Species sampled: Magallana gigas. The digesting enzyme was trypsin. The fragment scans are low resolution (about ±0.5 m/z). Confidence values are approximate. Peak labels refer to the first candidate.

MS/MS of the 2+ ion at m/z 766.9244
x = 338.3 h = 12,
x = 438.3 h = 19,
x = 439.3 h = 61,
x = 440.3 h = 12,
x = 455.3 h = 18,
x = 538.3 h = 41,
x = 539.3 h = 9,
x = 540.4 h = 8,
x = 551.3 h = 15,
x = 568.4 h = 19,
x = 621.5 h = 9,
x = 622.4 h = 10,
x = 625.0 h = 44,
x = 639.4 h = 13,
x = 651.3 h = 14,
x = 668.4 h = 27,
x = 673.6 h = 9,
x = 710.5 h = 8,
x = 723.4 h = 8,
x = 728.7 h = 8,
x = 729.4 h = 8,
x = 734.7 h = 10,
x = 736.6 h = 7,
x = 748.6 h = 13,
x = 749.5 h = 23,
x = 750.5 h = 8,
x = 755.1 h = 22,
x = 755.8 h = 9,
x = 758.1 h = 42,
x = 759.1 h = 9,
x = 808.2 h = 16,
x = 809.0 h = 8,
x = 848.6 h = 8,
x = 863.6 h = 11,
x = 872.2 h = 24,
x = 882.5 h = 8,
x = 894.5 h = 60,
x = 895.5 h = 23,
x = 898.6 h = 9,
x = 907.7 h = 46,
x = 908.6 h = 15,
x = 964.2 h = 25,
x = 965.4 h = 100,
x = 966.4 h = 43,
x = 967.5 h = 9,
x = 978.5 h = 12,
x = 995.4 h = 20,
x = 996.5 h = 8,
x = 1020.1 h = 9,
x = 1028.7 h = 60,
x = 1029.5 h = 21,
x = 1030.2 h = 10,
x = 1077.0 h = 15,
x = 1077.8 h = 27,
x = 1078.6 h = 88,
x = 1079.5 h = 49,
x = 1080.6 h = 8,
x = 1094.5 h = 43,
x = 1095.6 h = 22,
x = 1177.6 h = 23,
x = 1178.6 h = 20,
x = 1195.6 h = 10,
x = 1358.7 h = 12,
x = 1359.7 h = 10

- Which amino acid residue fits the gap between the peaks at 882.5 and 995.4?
  It works out to 112.9, which fits leucine or isoleucine (L/I) (residue mass 113.1).

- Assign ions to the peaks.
  y(3)+ (439.3), y(4)+ (538.3), y(5)+ (651.3), y(7)+ (894.5), y(8)+ (965.4), y(9)+ (1078.6), y(10)+ (1177.6), b(5)+ (455.3), b(6)+ (568.4), b(7)+ (639.4), b(9)+ (882.5), b(10)+ (995.4), b(11)+ (1094.5), b(12)+ (1195.6), b(13)+ (1358.7), b(5)-NH3+ (438.3), b(6)-NH3+ (551.3), b(7)-H2O+ (621.5), b(7)-NH3+ (622.4), b(10)-NH3+ (978.5), precursor-H2O++ (758.1), y(3)+ M+1 (440.3), y(4)+ M+1 (539.3), y(7)+ M+1 (895.5), y(8)+ M+1 (966.4), b(10)+ M+1 (996.5), y(9)+ M+1 (1079.5), b(11)+ M+1 (1095.6), b(13)+ M+1 (1359.7)

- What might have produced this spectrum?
  GIGQVLAENIVTYR, probability 0.99

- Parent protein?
  Endonuclease/exonuclease/phosphatase family domain-containing protein 1 (A0A8W8JT54), residues 161 to 174.

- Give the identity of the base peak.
  m/z 965.4 is labelled y(8)+, which refers to the last 8 residues (AENIVTYR), charge 1+.

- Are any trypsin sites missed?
  No site was missed.